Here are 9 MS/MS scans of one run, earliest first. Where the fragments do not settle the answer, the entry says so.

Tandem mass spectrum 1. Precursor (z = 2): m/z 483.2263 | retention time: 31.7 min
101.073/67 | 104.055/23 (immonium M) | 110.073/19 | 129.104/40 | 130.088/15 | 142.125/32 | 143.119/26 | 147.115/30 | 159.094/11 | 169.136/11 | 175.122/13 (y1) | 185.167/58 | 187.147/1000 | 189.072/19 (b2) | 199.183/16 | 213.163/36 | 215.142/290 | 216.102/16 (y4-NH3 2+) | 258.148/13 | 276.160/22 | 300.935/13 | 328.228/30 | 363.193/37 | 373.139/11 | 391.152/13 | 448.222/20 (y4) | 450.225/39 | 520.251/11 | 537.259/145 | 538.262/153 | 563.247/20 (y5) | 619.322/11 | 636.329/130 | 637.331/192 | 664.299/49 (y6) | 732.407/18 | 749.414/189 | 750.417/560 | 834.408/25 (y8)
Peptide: MGITDASDR [highly likely, 90%]
Modifications: none | Formula: C37H64N12O16S | Bond coverage: 6 of 8 | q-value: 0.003 | Species: Carnobacterium maltaromaticum

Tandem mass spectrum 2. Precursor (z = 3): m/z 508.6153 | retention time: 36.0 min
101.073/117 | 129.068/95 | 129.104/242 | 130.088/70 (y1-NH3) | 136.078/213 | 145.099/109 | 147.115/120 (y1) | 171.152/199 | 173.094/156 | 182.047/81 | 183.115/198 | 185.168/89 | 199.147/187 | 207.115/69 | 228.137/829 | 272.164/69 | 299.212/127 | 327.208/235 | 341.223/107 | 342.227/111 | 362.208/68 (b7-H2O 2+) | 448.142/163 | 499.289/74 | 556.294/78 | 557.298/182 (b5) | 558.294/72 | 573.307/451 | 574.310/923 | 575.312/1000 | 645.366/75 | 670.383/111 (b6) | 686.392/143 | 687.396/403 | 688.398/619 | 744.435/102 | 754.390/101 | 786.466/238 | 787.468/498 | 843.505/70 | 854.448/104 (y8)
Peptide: KEAVEIAEEHAGLK [about even, 60%] / another sequence or form [about even, 40%]

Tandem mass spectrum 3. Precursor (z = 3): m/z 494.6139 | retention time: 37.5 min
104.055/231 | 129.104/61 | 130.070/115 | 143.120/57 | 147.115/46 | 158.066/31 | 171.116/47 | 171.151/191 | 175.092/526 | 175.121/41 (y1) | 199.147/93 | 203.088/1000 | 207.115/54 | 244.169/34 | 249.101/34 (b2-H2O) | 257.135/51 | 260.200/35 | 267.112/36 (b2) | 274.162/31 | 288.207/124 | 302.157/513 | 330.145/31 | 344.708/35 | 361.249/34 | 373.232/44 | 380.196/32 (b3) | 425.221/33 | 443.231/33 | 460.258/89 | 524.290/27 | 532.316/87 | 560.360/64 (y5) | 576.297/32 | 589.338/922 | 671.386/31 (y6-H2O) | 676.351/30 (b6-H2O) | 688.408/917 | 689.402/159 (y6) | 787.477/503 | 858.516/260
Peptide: EHIINSVEGSLKR [highly likely, 90%]
Modifications: none | Formula: C63H108N20O21 | Bond coverage: 5 of 12 | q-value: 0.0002 | Species: Carnobacterium maltaromaticum

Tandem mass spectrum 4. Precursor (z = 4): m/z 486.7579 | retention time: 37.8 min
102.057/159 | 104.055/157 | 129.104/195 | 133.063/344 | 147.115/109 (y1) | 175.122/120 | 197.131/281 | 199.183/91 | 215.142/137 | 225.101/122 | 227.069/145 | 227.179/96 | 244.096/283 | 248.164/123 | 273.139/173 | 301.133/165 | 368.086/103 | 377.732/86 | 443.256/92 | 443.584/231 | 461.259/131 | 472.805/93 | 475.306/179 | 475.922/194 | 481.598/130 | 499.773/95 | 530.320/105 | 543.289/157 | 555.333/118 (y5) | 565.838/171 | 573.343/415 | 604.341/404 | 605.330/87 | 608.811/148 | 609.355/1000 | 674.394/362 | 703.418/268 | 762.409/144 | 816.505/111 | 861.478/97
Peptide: KFEQAVEAGSENVASLHK [about even, 60%] / another sequence or form [about even, 40%]

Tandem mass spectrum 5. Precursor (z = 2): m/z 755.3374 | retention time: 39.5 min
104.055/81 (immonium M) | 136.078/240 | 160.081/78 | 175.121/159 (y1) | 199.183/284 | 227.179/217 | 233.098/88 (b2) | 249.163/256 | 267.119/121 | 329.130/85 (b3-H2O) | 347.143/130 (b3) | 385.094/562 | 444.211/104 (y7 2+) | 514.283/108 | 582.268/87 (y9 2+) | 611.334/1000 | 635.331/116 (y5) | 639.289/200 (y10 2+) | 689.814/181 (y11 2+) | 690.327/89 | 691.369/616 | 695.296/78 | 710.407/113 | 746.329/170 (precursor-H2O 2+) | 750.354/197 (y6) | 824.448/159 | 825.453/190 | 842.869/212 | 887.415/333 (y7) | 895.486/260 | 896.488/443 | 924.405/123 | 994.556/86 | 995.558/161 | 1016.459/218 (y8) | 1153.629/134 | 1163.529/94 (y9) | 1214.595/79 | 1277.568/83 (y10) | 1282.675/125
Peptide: MTNFEHDESIMR [almost certain, 99%]
Modifications: none | Formula: C62H96N18O22S2 | Bond coverage: 8 of 11 | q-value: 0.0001 | Species: Carnobacterium maltaromaticum
Apparently also in the isolation window: ILEGTVANVPPQGGR [z=2] - b2 227.179, y5 514.283, y6 611.334, y7 710.407, y8 824.448, y9 895.486, y10 994.556

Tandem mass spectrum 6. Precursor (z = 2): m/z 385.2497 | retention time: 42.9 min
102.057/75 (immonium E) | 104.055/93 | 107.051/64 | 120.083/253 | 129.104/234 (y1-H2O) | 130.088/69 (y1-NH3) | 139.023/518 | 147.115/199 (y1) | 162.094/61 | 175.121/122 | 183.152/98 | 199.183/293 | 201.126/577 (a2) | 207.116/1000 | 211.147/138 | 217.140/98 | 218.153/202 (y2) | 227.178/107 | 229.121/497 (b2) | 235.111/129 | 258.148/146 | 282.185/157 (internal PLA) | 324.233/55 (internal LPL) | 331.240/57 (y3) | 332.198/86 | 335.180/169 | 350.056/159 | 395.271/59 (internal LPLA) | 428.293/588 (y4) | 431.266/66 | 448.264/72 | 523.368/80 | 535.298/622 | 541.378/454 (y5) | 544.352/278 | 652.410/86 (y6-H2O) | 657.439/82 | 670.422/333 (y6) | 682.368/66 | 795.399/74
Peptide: VELPLAK [more likely than not, 75%] / VELPIAK [less likely, 25%]
The I/L forms fit the peaks equally well.

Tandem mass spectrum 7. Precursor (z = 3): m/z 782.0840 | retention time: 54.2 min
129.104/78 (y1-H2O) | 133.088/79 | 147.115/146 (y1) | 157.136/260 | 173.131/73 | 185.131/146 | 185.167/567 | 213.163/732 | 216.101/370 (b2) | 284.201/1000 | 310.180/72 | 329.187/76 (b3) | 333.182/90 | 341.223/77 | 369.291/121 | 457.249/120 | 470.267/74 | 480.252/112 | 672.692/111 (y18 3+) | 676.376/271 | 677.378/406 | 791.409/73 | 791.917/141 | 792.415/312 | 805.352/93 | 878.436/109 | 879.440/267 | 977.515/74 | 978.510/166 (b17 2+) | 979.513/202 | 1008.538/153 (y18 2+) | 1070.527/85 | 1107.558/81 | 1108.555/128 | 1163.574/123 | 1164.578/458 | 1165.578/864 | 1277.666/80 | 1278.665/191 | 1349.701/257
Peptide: TNIPFM(+15.99)QNVISHPIFLSGNAK [highly likely, 90%]
Modifications: oxidation on M6 | Formula: C106H166N28O30S | Bond coverage: 4 of 20 | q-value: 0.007

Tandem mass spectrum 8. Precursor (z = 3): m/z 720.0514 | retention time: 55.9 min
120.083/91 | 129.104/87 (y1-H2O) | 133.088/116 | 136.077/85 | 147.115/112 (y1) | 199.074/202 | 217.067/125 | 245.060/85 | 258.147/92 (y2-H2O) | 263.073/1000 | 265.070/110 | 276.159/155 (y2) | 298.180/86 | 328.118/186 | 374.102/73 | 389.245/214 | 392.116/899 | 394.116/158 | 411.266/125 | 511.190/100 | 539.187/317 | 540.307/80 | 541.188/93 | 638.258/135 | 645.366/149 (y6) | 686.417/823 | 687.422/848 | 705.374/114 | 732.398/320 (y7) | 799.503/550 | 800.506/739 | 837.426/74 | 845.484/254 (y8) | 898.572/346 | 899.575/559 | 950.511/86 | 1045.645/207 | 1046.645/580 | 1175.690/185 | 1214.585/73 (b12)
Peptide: GKLDDLMTPADGVISGALQEK [highly likely, 90%]
Modifications: none | Formula: C92H156N24O33S | Bond coverage: 6 of 20 | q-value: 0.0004 | Species: Carnobacterium maltaromaticum
Apparently also in the isolation window: M(+15.99)DEFVLPTVIEK [z=2] - b2 263.073, y3 389.245, b3 392.116, b4 539.187, b5 638.258, y6 686.417, y7 799.503, y8 898.572, y9 1045.645

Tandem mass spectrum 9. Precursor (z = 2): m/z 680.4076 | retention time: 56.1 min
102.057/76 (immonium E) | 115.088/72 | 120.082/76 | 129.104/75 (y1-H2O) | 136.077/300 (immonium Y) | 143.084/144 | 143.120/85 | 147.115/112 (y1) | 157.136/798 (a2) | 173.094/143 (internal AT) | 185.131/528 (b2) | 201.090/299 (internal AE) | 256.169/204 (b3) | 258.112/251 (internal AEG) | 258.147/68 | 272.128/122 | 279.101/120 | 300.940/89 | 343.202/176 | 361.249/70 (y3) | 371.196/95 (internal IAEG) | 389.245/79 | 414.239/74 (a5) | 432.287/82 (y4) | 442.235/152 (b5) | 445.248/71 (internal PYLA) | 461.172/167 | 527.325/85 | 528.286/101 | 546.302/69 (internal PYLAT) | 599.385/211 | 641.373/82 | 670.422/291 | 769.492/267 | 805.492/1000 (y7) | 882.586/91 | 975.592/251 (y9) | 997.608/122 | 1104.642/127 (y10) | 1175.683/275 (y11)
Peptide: AIAEGIPYLATIK [almost certain, 99%]
Modifications: none | Formula: C64H106N14O18 | Bond coverage: 8 of 12 | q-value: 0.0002 | Species: Carnobacterium maltaromaticum

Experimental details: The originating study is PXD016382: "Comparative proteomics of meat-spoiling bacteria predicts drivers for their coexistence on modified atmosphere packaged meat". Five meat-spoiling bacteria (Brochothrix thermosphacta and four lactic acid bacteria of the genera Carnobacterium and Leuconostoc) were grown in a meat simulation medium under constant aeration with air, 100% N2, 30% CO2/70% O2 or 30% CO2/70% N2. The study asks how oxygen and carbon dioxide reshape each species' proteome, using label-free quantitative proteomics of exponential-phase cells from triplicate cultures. Conditions of this sample: material: bacterial cells; medium: meat simulation medium; time: exponential growth phase. Enzymatic digestion was performed using trypsin. Instrument: Q Exactive HF-X; fragmentation: HCD.